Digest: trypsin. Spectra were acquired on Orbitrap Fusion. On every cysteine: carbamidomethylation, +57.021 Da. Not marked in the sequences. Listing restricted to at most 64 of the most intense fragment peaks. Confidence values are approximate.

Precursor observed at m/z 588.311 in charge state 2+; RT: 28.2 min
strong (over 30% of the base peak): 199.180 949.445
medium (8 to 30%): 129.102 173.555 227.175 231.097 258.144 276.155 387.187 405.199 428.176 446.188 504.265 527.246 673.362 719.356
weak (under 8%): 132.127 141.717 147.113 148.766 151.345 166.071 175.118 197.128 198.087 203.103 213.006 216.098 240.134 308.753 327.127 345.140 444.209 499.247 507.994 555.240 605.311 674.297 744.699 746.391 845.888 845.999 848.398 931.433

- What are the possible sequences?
  LITENTVEEK, very strong, 99%

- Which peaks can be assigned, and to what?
  129.102 is y1-H2O+, 147.113 is y1+, 198.087 is int(NT-H2O), 199.180 is a2+, 203.103 is int(TE-CO), 216.098 is int(NT), 227.175 is b2+, 231.097 is int(TE), 258.144 is y2-H2O+, 276.155 is y2+, 327.127 is int(TEN-H2O), 345.140 is int(TEN), 387.187 is y3-H2O+, 405.199 is y3+, 444.209 is int(ENTV), 446.188 is int(TENT), 504.265 is y4+, 605.311 is y5+, 719.356 is y6+, 848.398 is y7+, 931.433 is y8-H2O+, 949.445 is y8+

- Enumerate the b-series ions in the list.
  b2.

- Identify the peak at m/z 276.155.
  That's y2+ at m/z 276.155, in other words the last 2 residues (EK), charge 1+.

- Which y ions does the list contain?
  y1, y2, y3, y4, y5, y6, y7 and y8.

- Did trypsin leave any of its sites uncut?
  Zero.